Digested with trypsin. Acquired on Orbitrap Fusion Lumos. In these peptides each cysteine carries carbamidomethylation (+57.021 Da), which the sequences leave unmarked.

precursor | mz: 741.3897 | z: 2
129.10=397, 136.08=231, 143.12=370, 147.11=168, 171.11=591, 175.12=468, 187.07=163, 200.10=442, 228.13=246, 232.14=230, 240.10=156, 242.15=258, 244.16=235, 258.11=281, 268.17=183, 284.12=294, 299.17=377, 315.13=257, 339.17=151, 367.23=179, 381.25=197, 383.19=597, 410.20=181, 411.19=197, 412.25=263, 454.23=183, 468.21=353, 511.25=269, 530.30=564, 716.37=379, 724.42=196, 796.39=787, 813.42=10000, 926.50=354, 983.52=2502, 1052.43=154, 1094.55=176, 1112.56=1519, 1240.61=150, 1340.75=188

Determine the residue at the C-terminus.
R, arginine.

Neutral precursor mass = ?
(m/z − 1.00728) × 2 = 1480.765 Da.

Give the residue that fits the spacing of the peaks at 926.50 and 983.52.
The spacing comes out at 57.02. That corresponds to glycine (G), residue mass 57.02.

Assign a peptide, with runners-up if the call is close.
GLAQEGIPGEVQQR
Assignment confidence: very high, 99%

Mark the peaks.
- a2, 143.12
- b2, 171.11
- y1, 175.12
- int EG, 187.07
- int AQ, 200.10
- int VQ, 228.13
- int QE-H2O, 240.10
- b3, 242.15
- int QE, 258.11
- int GIP, 268.17
- int PGE, 284.12
- int QEG, 315.13
- int PGEV, 383.19
- int PGEVQ, 511.25
- y4, 530.30
- y6, 716.37
- y7-NH3, 796.39
- y7, 813.42
- y8, 926.50
- y9, 983.52
- y10-H2O, 1094.55
- y10, 1112.56
- y11, 1240.61

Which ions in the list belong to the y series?
y1, y4, y6, y7, y8, y9, y10 and y11.

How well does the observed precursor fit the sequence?
The calculated m/z is 741.3890, so the error is +1.0 ppm.

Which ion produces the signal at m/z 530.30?
The peak at m/z 530.30 comes from y4, that is, the last 4 residues (VQQR), charge 1+.